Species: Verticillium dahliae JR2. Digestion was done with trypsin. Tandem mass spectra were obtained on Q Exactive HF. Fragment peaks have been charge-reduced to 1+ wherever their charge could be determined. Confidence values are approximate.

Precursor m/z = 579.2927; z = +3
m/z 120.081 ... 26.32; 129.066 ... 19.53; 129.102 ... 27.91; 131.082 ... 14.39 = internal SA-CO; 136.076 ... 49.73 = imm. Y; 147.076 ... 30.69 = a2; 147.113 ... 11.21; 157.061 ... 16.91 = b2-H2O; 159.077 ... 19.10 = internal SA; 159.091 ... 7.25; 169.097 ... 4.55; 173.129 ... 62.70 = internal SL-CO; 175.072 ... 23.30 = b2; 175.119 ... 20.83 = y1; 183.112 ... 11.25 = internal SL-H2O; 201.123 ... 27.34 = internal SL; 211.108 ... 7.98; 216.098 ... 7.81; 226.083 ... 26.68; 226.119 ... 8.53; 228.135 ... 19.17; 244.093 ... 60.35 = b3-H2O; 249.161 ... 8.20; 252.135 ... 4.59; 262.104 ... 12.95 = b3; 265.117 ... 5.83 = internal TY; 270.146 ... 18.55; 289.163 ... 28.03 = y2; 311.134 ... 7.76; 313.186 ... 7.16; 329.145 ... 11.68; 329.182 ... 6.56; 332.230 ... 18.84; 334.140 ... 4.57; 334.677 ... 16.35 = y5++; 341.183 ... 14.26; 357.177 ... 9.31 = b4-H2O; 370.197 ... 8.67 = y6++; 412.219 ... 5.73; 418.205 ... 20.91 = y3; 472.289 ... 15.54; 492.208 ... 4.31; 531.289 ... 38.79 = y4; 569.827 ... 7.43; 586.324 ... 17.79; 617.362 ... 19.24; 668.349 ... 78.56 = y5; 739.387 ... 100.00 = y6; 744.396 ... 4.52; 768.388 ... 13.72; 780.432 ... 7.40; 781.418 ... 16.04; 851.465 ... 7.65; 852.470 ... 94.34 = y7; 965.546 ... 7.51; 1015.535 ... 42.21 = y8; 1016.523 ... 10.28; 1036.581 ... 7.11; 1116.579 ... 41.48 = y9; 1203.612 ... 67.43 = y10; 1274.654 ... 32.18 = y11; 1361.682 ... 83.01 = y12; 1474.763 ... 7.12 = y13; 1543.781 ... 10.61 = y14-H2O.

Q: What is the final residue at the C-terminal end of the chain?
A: R, arginine.

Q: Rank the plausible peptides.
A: SSSLSASTYLAHIENR
Match confidence: 99%

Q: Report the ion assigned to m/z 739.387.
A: m/z 739.387: y6, the last 6 residues (AHIENR), charge 1+.

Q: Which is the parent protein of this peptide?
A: Nitroreductase domain-containing protein (BJF96_g9253, A0A2J8DG38), residues 2 to 17.